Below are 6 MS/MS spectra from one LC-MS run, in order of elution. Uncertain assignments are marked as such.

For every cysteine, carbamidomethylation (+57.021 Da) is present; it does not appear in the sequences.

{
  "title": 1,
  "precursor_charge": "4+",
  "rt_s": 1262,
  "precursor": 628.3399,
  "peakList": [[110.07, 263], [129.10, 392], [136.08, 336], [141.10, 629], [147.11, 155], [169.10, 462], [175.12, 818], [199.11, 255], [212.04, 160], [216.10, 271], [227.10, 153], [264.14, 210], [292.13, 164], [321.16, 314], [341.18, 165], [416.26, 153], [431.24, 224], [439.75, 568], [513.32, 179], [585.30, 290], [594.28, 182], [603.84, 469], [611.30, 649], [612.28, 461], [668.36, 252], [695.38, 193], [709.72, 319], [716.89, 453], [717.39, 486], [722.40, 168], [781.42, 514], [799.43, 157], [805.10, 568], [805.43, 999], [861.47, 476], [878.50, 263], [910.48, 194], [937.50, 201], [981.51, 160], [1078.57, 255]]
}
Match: PASQPRPESKPESQIPPQRPQR
Estimated confidence: 90%
Calculated mass: 2509.3150 Da
Error: +6.2 ppm
Intensity explained: 65%
Peak annotations: y21+++ 13C 805.43, y1 175.12, a2 141.10, y21+++ 805.10, y7++ 439.75, y20+++ 781.42, y12++ 13C 717.39, y7-NH3 861.47, y10++ 603.84, b2 169.10, y12++ 716.89, y18+++ 709.72, int. SQ 216.10, y7 878.50, int. PE-CO 199.11, b10 1078.57, y11++ 668.36, y7-NH3++ 431.24, y16++ 937.50, int. PRPESK 695.38, int. PE 227.10

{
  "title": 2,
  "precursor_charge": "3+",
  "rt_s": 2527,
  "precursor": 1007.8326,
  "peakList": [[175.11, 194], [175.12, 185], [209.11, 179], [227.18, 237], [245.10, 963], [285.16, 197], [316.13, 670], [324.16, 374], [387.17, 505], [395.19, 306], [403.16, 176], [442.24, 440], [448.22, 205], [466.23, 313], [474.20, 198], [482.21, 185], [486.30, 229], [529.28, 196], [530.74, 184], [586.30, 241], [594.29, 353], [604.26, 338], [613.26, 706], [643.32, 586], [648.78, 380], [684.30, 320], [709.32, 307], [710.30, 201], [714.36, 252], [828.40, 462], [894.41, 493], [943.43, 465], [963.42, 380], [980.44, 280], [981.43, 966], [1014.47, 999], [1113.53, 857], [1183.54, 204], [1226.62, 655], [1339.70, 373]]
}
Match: TTPPEAAQN[Deamidated]GQSPM[Oxidation]AALILVADNAGGSHASK
Estimated confidence: 70%
Peak annotations: y11 1014.47, y12 1113.53, int. PM[Oxidation]A 316.13, y13 1226.62, y7 643.32, int. PM[Oxidation]AA 387.17, y10 943.43, y9 828.40, y4 442.24, int. PPE 324.16, y14 1339.70, int. PPEAAQ 594.29, int. PPEAA 466.23, int. PPEA 395.19, y8 714.36, y6 586.30, b12 1183.54, y5 529.28, a2 175.11, int. SPM[Oxidation]A 403.16

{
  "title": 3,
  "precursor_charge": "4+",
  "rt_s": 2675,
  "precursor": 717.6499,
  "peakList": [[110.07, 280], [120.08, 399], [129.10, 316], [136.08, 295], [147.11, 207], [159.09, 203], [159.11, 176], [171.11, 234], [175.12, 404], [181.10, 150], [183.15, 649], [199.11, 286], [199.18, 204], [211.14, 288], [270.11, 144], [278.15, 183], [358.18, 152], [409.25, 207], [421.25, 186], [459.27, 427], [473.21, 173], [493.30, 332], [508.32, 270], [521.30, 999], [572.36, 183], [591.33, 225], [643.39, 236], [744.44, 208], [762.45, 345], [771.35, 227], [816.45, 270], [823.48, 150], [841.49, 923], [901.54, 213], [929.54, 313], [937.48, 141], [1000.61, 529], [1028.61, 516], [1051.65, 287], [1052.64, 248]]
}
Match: RGHAVPPTLVPLM[Oxidation]N[Deamidated]GSATPLPTALGLGGR
Estimated confidence: 85%
Calculated mass: 2866.5487 Da
Error: +7.6 ppm
Intensity explained: 70%
Peak annotations: b5 521.30, y9 841.49, int. PL-CO 183.15, a10 1000.61, b10 1028.61, y5 459.27, y1 175.12, a5 493.30, b9 929.54, int. PL 211.14, int. PT 199.11, immonium H 110.07, int. PPTLV 508.32, b8 816.45, y7 643.39, int. AV 171.11, a9 901.54, y8 744.44, int. PPTL 409.25, y9++ 421.25, y6 572.36, int. PLM[Oxidation]N[Deamidated] 473.21, int. PLM[Oxidation] 358.18, int. PT-H2O 181.10, y9-H2O 823.48

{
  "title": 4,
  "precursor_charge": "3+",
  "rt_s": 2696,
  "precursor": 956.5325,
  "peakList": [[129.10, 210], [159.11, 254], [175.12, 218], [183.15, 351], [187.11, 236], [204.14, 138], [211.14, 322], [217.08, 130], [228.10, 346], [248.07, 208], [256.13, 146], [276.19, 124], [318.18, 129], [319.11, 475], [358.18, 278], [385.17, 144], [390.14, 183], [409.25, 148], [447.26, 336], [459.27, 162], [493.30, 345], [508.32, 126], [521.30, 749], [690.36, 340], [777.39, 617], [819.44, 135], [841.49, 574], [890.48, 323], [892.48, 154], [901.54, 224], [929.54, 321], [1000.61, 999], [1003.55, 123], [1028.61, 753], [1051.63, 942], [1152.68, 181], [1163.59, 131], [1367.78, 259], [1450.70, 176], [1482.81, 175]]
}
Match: RGHAVPPTLVPLM[Oxidation]N[Deamidated]GSATPLPTALGLGGR
Estimated confidence: 80%
Other possibilities: RGHAVPPTLVPLM[Oxidation]NGSATPLPTALGLGGR picked at isotope +1, 5%
Either deamidation, or the instrument picked a heavier isotope.
Peak annotations, assuming the first: a10 1000.61, y11 1051.63, b10 1028.61, b5 521.30, y9 841.49, a5 493.30, b9 929.54, int. PLM[Oxidation] 358.18, y15 1367.78, a9 901.54, y1 175.12, y12 1152.68, y16 1482.81, y5 459.27, int. PPTL 409.25, int. PPTLV 508.32

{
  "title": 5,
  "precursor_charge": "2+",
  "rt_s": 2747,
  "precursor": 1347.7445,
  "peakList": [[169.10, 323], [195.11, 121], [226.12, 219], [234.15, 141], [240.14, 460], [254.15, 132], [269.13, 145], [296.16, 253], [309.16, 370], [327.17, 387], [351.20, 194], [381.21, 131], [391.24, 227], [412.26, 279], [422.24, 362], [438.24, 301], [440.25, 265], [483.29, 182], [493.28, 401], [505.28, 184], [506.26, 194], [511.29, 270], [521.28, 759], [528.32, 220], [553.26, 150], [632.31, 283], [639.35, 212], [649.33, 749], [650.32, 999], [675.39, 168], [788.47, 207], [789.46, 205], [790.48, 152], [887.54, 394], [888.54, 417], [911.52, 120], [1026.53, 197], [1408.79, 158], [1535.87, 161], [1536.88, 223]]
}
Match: PAASLAQPPTPQPPPVNGILVPNGFSK
Estimated confidence: 90%
Calculated mass: 2693.4541 Da
Error: +7.6 ppm
Intensity explained: 65%
Peak annotations: int. PPTPQ 521.28, y6 649.33, b3 240.14, b6-H2O 493.28, b4 327.17, b4-H2O 309.16, b5-H2O 422.24, b2 169.10, y4 438.24, y6-NH3 632.31, a5 412.26, b6 511.29, b5 440.25, int. PPT 296.16, int. PPPV 391.24, y15 13C 1536.88, int. QP 226.12, b7 639.35, int. PPPVN 505.28, a6 483.29, y15 1535.87, int. PNG 269.13, y2 234.15, y3 381.21, int. PP 195.11

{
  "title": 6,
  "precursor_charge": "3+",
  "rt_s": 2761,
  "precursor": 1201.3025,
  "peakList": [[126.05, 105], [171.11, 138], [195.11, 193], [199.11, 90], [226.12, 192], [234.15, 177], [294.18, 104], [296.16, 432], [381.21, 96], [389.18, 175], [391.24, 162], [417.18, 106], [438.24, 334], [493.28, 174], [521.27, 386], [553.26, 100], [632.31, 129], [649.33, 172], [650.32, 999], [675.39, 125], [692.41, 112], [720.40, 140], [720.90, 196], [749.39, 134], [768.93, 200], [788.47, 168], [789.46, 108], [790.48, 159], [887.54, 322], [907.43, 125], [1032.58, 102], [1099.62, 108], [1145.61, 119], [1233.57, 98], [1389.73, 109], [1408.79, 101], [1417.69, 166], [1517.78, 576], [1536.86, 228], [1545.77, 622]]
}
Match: LGSDFGSSRPAASLAQPPTPQPPPVNGILVPN[Deamidated]GFSK
Estimated confidence: 90%
Calculated mass: 3600.8576 Da
Error: +7.8 ppm
Intensity explained: 76%
Peak annotations: y6 650.32, b16 1545.77, a16 1517.78, int. PPT 296.16, int. PPTPQ 521.27, y4 438.24, y15 1536.86, y15++ 768.93, y14++ 13C 720.90, int. PP 195.11, int. QP 226.12, y2 234.15, b15 1417.69, int. PPPV 391.24, y14++ 720.40, b2 171.11, y7 749.39, y6-H2O 632.31, b9 907.43, a15 1389.73, int. PN[Deamidated]GF 417.18, int. PPV 294.18, y10 1032.58, y5 553.26, b13 1233.57, y3 381.21, int. PT 199.11

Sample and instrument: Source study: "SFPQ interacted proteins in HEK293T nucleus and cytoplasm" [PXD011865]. Organism of origin: Homo sapiens. Protease for the digest: trypsin. Spectra were recorded on LTQ Orbitrap Elite using HCD fragmentation.